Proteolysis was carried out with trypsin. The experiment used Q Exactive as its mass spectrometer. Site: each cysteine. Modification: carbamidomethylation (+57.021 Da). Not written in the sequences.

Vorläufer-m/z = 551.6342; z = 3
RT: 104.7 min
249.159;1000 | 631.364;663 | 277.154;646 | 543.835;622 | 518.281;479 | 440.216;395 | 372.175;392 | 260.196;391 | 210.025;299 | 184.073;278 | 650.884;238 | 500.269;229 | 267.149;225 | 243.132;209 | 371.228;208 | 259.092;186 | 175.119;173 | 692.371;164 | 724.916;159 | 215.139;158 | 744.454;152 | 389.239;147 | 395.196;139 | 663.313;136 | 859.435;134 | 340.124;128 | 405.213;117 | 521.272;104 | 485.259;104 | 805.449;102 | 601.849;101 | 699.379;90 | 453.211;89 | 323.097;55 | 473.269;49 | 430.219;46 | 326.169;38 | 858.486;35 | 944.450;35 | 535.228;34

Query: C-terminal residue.
Lysine (K)

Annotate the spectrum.
- y2, 260.196
- y3, 389.239
- y4, 518.281
- y5, 631.364
- y6, 744.454
- y7, 858.486
- b2, 277.154
- b3, 440.216
- y3-H2O, 371.228
- y4-H2O, 500.269
- a2, 249.159
- internal IE-CO, 215.139
- internal IE, 243.132
- internal EE, 259.092
- internal IEE, 372.175
- internal YLQ, 405.213
- internal LIEE, 485.259

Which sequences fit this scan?
YLYLQNNLIEEIK
Match confidence: 0.99
Also possible: none

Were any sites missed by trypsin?
None.

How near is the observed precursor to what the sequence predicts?
Against the calculated m/z of 551.6347, the error is -0.8 ppm.

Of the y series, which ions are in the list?
y2, y3, y4, y5, y6 and y7.

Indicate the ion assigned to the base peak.
Ion a2 is the peak at m/z 249.159: the first 2 residues (YL), charge 1+, minus CO.